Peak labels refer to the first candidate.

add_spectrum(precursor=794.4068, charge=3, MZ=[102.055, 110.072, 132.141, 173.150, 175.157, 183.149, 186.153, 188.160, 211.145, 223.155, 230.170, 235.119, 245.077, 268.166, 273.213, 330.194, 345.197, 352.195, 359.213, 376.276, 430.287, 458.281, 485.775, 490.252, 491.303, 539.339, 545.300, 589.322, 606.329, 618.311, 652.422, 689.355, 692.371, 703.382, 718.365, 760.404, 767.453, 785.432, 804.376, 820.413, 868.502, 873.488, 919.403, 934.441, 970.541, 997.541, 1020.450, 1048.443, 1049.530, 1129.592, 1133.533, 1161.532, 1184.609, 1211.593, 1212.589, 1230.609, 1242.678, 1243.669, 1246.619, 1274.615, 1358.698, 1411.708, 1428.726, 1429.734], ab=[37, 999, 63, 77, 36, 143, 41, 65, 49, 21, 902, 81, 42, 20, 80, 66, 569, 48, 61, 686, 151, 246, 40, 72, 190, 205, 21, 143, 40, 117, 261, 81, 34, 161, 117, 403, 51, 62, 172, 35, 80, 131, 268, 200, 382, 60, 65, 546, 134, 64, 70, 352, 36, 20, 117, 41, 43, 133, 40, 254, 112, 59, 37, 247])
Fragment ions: 102.055 imm E | 110.072 imm H | 183.149 PL-CO internal | 211.145 PL internal | 230.170 intact tag | 235.119 HP internal | 245.077 DE internal | 268.166 PLG internal | 352.195 y4²⁺ | 359.213 b1 | 376.276 y1 | 485.775 y7²⁺ | 490.252 b2 | 491.303 y2 | 545.300 y8-H2O²⁺ | 606.329 y3 | 618.311 b3 | 689.355 b4 | 703.382 y4 | 760.404 y5 | 804.376 b5 | 873.488 y6 | 919.403 b6 | 970.541 y7 | 1020.450 a7 | 1048.443 b7 | 1133.533 a8 | 1161.532 b8 | 1246.619 a9 | 1274.615 b9
Putative peptide: [+229.1629]-EMQADDELLHPLGPDDK[+229.1629], probability 99%
Cleavages seen: 16 of 16
Measured neutral mass: 2380.199 Da

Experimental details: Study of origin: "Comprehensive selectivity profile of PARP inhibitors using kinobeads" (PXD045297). The analysed material came from Homo sapiens. Sample conditions: material: lysate mix of HEK293, K-562, HepG2 cells and placenta; method: kinobeads pull-down, TMT labelled. Digestion enzyme: trypsin.